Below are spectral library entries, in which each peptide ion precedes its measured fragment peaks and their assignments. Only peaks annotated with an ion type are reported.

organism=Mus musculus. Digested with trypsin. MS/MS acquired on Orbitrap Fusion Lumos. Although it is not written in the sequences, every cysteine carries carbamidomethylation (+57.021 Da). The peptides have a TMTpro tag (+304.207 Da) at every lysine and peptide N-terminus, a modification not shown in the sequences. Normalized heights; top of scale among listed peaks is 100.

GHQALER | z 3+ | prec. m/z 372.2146
110.07/89 [imm. H]
112.09/9 [imm. R-NH3]
158.09/11 [y1-NH3]
175.12/49 [y1]
305.21/100 [cleaved tag]
362.24/27 [b1]
417.24/7 [y3]
471.30/5 [a2]
488.28/11 [y4]
499.29/6 [b2]
599.31/7 [y5-NH3]
616.34/7 [y5]
Assignment confidence: good

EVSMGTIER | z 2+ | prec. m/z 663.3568
112.09/7 [imm. R-NH3]
158.09/18 [y1-NH3]
175.12/83 [y1]
287.13/9 [y2-NH3]
304.16/15 [y2]
305.21/100 [cleaved tag]
406.26/8 [a1]
434.26/28 [b1]
533.32/19 [b2]
558.29/6 [y5-NH3]
575.31/7 [y5]
602.35/10 [b3-H2O]
620.36/18 [b3]
751.40/6 [b4]
793.39/7 [y7]
808.42/17 [b5]
891.45/11 [b6-H2O]
892.45/22 [y8]
909.46/11 [b6]
1325.71/52 [precursor]
Assignment confidence: firm

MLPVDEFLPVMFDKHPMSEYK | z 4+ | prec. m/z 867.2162
110.07/17 [imm. H]
120.08/58 [imm. F]
136.08/15 [imm. Y]
169.13/13 [int(PV-CO)]
183.15/5 [int(LP-CO)]
197.13/14 [int(PV)]
211.14/5 [int(LP)]
217.08/4 [int(SE)]
245.08/14 [int(DE)]
305.21/39 [cleaved tag]
312.15/29 [int(PVD)]
392.14/3 [int(DEF)]
408.26/12 [a1]
436.25/57 [b1]
441.20/7 [int(PVDE)]
451.32/37 [y1]
521.34/8 [a2]
548.34/7 [int(DK)]
549.34/100 [b2]
570.37/4 [int(KH)]
614.38/7 [y2]
717.46/4 [a4]
745.46/17 [b4]
830.46/8 [y4]
860.49/36 [b5]
989.53/28 [b6]
1022.56/6 [int(PVMFDK)]
1058.55/18 [y6]
1108.60/6 [a7]
1136.60/5 [b7]
Assignment confidence: firm

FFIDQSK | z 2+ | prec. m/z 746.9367
120.08/19 [imm. F]
305.21/66 [cleaved tag]
376.19/7 [int(FID)]
424.29/59 [a1]
451.32/39 [y1]
452.28/100 [b1]
538.35/29 [y2]
571.36/31 [a2]
599.35/75 [b2]
648.40/7 [y3-H2O]
649.38/20 [y3-NH3]
666.41/29 [y3]
684.44/10 [a3]
712.44/29 [b3]
781.44/23 [y4]
827.46/69 [b4]
894.52/12 [y5]
955.52/13 [b5]
1041.59/13 [y6]
Assignment confidence: firm